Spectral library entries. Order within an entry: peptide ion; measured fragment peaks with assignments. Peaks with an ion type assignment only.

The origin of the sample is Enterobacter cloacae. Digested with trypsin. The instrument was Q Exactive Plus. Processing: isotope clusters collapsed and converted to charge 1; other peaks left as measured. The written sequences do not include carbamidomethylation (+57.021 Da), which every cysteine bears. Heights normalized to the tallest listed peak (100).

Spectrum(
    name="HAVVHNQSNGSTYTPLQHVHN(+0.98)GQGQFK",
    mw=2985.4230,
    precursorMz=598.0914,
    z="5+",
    masses=[209.1043,237.1238,265.1199,294.1825,308.1718,339.2037,476.2646,544.2994,557.2659,575.3315,640.8076,658.3437,664.3425,697.3610,712.3878,779.3696,786.4011,873.4332,916.4321,969.4601,987.4741,1015.4975,1027.4778,1044.5009,1114.5135,1152.5608,1214.5664,1232.5795,1331.6278,1377.6353,1490.7554,1496.6954,1591.8075],
    heights=[7,3,5,5,3,5,4,4,12,5,4,4,19,5,4,15,8,5,17,5,6,8,4,21,11,6,52,18,5,6,100,8,15],
    ion=["b2","int. TY-CO","int. TY","y2","b3","int. PLQ","int. PLQH","b5","b11-H2O²⁺","int. PLQHV","y11²⁺","b6","y6","y12²⁺","int. PLQHVH","y7","b7","b8","y8","b9-H2O","b9","y9","b10-NH3","b10","b11-NH3","y10","b12-H2O","b12","y24-NH3²⁺","b13-H2O","y13","b14","y14"]
)
Match confidence: secure